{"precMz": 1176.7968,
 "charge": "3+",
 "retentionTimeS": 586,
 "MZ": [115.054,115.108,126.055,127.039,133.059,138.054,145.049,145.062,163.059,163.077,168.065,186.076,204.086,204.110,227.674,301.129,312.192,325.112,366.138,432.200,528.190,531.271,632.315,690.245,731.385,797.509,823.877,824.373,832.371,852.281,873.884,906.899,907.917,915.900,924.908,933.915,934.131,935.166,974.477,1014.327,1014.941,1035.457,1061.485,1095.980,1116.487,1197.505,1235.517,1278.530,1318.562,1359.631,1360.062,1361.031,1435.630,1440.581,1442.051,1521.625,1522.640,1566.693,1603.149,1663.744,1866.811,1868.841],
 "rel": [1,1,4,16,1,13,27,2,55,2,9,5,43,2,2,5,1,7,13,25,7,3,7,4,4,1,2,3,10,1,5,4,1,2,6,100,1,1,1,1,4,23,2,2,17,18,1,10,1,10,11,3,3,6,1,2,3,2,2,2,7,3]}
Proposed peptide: HYTN[Glycan:HexNAc2Hex9]SSQDVTVPC[Carbamidomethyl]R, good
Mods: an N-glycan of composition HexNAc2Hex9 on N4 and carbamidomethylation on C13
Calculated monoisotopic mass: 3527.3762 Da
Bond coverage: 7 of 13
Measured neutral mass: 3527.369 Da
Stretches of unproven order: H1-Y2, T3-S5, Q7-D8, P12-R14
Peak assignments:
138.05: HexNAc fragment
168.07: HexNAc-2H2O
186.08: HexNAc-H2O
204.09: HexNAc
301.13: b2
366.14: HexHexNAc
432.20: y3
528.19: Hex2HexNAc
531.27: y4
632.32: y5
731.39: y6
832.37: Y0++
933.92: Y1++
974.48: y8
1035.46: Y2++
1061.49: y9
1116.49: Y3++
1197.51: Y4++
1278.53: Y5++
1663.74: Y0
1866.81: Y1

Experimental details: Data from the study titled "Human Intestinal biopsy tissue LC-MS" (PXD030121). The analysed material came from Homo sapiens. Conditions of this sample: material: colon biopsy tissue; clinical group: severe ulcerative colitis; treatment: none (no infliximab history). Cleaved with trypsin. Instrument: Orbitrap Exploris 480, HCD.